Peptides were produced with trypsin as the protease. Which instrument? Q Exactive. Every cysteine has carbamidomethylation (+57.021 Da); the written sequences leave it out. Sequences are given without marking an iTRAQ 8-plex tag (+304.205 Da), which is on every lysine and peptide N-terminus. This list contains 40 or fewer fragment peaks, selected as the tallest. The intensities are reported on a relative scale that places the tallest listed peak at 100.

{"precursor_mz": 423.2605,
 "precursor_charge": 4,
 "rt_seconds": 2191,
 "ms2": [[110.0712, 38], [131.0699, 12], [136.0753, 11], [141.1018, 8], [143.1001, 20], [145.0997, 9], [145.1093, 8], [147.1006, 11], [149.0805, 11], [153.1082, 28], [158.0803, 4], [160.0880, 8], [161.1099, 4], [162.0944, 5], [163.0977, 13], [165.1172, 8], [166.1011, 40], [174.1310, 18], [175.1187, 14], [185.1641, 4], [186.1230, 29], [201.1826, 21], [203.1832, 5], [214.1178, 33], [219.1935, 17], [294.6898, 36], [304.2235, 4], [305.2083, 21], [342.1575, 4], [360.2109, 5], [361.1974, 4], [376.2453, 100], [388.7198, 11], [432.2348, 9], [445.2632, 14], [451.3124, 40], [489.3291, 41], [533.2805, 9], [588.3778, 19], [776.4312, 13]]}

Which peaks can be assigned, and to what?
451.31 -> y1 +K, 588.38 -> y2 +H, 294.69 -> y2^2, 360.21 -> y3^2 +M, 776.43 -> y4 +G, 388.72 -> y4^2, 445.26 -> y5^2 +I, 376.25 -> b1 +A, 489.33 -> b2 +I, 186.12 -> internal VN-CO, 214.12 -> internal VN, 110.07 -> imm(H), 305.21 -> tag ion

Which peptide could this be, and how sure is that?
AIVNVIGMHK - 0.99

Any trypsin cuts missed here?
Count: 0.